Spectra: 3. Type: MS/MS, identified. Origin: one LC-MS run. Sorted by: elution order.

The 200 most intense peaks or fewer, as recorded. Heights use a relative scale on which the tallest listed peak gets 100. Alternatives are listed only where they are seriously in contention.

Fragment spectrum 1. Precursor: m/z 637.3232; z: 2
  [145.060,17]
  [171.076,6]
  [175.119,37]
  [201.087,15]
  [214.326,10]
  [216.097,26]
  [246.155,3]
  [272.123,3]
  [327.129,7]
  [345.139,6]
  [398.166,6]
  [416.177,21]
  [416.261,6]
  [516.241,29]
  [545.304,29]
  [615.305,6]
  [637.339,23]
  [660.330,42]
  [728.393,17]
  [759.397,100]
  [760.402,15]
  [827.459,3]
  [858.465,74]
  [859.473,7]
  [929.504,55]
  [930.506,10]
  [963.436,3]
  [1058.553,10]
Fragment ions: 145.060 b2 | 175.119 y1 | 201.087 int AQ(deam) | 216.097 b3 | 246.155 y2 | 272.123 int AQ(deam)A | 327.129 b4-H2O | 345.139 b4 | 398.166 b5-H2O | 416.177 b5 | 416.261 y4 | 545.304 y5 | 660.330 y6 | 759.397 y7 | 760.402 y7 iso1 | 858.465 y8 | 859.473 y8 iso1 | 929.504 y9 | 930.506 y9 iso1 | 1058.553 y10
Peptide: SGAQ(deam)AVVDEAVAR [99%]
Modified residues: deamidation on Q4
Backbone bonds with an ion: 10 of 12
Order taken from the database: S1-G2, A10-V11

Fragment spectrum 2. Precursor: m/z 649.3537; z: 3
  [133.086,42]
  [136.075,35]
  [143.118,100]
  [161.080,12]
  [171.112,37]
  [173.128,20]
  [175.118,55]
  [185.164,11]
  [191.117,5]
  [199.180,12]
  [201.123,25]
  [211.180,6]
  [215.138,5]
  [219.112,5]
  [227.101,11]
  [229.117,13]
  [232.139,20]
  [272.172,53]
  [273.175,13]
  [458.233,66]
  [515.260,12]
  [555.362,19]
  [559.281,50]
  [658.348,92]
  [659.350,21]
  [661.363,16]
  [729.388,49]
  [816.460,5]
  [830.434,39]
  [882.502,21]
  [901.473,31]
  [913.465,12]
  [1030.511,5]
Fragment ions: 143.118 a2 | 171.112 b2 | 173.128 int VT-CO | 175.118 y1 | 201.123 int VT | 215.138 int TI | 227.101 int PE | 229.117 int VE | 232.139 y2 | 458.233 y4 | 559.281 y5 | 658.348 y6 | 659.350 y6 iso1 | 729.388 y7 | 816.460 b9 | 830.434 y8 | 901.473 y9 | 1030.511 y10
Peptide: AVGGFGTIIVEATAVTPEGR as its M+1 isotope [99%]
Modified residues: none
Backbone bonds with an ion: 11 of 19
Order taken from the database: A1-V2, G3-I9, P17-E18

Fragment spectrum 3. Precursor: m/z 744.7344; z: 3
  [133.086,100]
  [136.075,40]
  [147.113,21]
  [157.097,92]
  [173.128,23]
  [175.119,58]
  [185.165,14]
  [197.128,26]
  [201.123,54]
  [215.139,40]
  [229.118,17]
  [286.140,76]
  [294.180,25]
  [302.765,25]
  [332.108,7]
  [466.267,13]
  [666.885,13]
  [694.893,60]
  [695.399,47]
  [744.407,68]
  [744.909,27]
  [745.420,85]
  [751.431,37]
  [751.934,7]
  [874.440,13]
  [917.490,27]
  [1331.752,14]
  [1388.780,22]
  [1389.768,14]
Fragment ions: 147.113 y1 | 157.097 b2 | 201.123 int VE-CO | 229.118 int VE | 286.140 b3 | 294.180 y2 | 332.108 int DTD | 466.267 y4 | 694.893 y13++ | 695.399 y13++ iso1 | 751.431 y14++ | 751.934 y14++ iso1 | 1331.752 y12 | 1388.780 y13
Peptide: GVELDTDLGPADLKELVATFK as its M+1 isotope [90%]
Modified residues: none
Backbone bonds with an ion: 8 of 20
Order taken from the database: G1-V2, L4-D7, P10-V17, A18-T19

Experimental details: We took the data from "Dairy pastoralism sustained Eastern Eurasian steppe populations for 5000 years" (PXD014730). Experimental condition: organism: Homo sapiens (ancient); material: dental calculus; extract: demineralized, SP3 protein extraction. Digestion: trypsin. Instrument = Q Exactive.